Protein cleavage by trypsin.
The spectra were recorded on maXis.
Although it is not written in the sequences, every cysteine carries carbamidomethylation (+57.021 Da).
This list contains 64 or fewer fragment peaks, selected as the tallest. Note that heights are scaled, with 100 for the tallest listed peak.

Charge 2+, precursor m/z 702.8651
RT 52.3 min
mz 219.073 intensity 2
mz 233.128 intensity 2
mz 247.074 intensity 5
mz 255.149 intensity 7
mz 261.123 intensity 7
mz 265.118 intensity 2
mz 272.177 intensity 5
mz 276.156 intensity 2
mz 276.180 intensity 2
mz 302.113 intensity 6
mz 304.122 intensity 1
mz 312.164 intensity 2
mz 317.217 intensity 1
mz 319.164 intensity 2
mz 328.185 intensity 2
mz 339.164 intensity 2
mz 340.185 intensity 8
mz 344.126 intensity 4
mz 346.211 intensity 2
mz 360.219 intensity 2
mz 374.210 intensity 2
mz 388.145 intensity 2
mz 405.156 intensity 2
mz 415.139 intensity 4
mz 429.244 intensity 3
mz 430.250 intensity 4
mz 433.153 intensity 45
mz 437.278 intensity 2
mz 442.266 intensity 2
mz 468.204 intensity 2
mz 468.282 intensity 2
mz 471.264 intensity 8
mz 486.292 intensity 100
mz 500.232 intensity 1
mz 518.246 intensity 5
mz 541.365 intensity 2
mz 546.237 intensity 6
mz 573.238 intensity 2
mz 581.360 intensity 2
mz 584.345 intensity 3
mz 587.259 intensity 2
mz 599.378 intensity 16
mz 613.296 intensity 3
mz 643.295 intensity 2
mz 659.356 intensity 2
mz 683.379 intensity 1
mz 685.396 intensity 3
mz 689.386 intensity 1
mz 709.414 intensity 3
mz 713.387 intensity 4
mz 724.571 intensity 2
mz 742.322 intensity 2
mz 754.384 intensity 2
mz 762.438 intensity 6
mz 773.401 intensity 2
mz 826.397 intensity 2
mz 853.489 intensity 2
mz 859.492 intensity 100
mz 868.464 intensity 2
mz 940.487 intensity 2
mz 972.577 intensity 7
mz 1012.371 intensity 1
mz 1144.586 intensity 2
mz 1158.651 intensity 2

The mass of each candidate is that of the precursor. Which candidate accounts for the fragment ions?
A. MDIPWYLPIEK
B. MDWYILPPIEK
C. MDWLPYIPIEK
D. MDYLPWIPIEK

Candidate C, MDWLPYIPIEK. Totals of matched b and y ions: 7 for A, 6 for B, 12 for C and 5 for D.

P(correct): 99%
Ions assigned: 276.156: y2 +EK | 486.292: y4 +PI | 599.378: y5 +I | 762.438: y6 +Y | 859.492: y7 +P | 430.250: y7^2+ | 972.577: y8 +L | 1158.651: y9 +W | 247.074: b2 +MD | 433.153: b3 +W | 546.237: b4 +L | 643.295: b5 +P | 468.282: y4-18 | 581.360: y5-18 | 415.139: b3-18 | 405.156: a3 | 518.246: a4 | 233.128: int. PY-28 | 261.123: int. PY | 302.113: int. DW | 340.185: int. PIE | 374.210: int. LPY | 584.345: int. PYIPI | 713.387: int. PYIPIE